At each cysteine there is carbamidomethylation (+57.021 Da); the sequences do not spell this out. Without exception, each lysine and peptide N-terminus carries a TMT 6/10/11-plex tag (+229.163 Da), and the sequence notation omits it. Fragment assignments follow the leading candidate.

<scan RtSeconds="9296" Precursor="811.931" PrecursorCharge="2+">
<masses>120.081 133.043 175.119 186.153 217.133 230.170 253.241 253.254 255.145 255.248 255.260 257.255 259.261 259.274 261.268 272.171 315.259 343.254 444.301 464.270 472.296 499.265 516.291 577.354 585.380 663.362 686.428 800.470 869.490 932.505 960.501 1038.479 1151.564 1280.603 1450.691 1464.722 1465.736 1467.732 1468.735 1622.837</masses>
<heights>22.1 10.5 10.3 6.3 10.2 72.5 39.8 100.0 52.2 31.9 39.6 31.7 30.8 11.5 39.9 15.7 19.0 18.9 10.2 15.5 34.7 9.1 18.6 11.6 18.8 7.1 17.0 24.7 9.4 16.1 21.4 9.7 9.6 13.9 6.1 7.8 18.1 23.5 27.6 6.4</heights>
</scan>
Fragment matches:
175.119 → y1 +R
272.171 → y2 +P
516.291 → y4 +PF
663.362 → y5 +F
1038.479 → y8 +TNC
1151.564 → y9 +I
1280.603 → y10 +E
343.254 → b1 +L
472.296 → b2 +E
585.380 → b3 +I
686.428 → b4 +T
800.470 → b5 +N
960.501 → b6 +C
255.145 → y2-NH3
499.265 → y4-NH3
315.259 → a1
444.301 → a2
932.505 → a6
120.081 → immonium F
133.043 → immonium C(cam)
230.170 → intact tag
First choice: LEITNCFPFPR
Reliability: 99%
Close rivals: none in contention
Modified residues: only the fixed ones; Chemical formula: C72[13C]4H116N17[15N]O19S; Calculated mass: 1621.8489 Da; Share of listed intensity explained: 48%; Cleavages seen: 9 of 10; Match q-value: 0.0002; Residues the ladder does not order: P8-F9

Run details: Source organism: Mytilus galloprovincialis. Conditions of this sample: material: oocytes; multiplexed conditions: seawater control, DMSO 1.5 M, ethylene glycol 1.5 M, each cryoprotectant with flash freezing or monitored slow freezing; fraction: 7. Cleaved with trypsin. Spectrometer: LTQ Orbitrap Elite.